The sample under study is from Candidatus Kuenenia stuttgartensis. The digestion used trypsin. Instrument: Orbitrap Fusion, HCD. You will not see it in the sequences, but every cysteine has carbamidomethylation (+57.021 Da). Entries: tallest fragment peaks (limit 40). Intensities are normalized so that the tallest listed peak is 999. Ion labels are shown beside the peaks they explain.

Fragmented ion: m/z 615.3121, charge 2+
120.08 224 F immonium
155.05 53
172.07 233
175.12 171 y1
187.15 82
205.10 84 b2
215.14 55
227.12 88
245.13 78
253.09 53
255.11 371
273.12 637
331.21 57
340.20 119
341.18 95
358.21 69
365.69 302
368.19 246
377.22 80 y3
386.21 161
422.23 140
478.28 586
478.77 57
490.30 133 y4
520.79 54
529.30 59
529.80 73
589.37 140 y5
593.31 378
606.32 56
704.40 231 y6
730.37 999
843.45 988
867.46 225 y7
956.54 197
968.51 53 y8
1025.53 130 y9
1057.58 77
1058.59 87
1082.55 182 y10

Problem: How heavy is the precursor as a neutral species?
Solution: Using (m/z − 1.00728) × 2, the mass is 1228.610 Da.

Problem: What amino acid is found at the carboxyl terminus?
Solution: Arginine, R.

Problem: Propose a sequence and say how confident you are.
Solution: FGGTYDVITTR
Probability correct: 99%
Lower-ranked matches: nothing close

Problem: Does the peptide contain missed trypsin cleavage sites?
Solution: None.

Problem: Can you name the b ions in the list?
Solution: b2.

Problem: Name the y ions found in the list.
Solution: y1, y3, y4, y5, y6, y7, y8, y9 and y10.